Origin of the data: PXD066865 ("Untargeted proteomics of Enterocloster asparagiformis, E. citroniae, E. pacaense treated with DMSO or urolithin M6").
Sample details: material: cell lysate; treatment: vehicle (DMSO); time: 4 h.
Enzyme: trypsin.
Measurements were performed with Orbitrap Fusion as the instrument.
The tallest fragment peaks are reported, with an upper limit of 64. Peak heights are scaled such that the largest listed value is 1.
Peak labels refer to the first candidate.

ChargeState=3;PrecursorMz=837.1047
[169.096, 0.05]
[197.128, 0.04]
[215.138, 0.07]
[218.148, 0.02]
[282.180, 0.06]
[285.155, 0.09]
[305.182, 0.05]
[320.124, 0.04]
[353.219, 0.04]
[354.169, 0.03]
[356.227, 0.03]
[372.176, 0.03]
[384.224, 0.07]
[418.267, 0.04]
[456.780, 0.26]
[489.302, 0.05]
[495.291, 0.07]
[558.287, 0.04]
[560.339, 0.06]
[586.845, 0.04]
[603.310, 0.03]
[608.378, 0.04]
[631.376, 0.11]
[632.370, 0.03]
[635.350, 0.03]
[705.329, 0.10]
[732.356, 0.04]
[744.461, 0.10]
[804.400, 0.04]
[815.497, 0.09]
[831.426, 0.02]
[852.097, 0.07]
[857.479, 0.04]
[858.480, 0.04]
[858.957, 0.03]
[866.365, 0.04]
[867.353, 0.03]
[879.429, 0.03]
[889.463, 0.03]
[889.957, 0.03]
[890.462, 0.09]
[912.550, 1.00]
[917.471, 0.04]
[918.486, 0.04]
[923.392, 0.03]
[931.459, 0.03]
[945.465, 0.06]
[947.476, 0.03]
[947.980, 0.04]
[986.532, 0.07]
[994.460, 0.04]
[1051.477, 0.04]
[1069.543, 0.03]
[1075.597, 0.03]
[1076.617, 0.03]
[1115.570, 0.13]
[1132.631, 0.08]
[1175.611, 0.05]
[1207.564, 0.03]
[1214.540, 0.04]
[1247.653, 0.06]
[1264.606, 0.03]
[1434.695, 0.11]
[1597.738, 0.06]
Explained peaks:
218.148	y2 +AK
305.182	y3 +S
418.267	y4 +L
489.302	y5 +A
560.339	y6 +A
631.376	y7 +A
744.461	y8 +L
815.497	y9 +A
912.550	y10 +P
456.780	y10++
1075.597	y11 +Y
1132.631	y12 +G
1247.653	y13 +D
285.155	b3 +GIN
384.224	b4 +V
857.479	b8
986.532	b9 +E
1115.570	b10 +E
558.287	b10++
1434.695	b13 +FDG
1597.738	b14 +Y
495.291	b5-NH3
931.459	b17-NH3++
356.227	a4
831.426	parent-NH3+++
169.096	int(PA)
282.180	int(PAL)
320.124	int(FDG)
353.219	int(PALA)
858.480	b8 M+1
Peptide call: GINVKPTFEEFDGYPALAAALSAK (99%)
Modified residues: none | Cleavages seen: 17 of 23 | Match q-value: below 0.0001 | Source protein: ABC transporter, substrate-binding protein, family 3 (CLOSTASPAR_00467, C0CU18) | Residues: 213-236 | Protein's organism: [Clostridium] asparagiforme | Residues the ladder does not order: G1-N3, K5-F8, A23-K24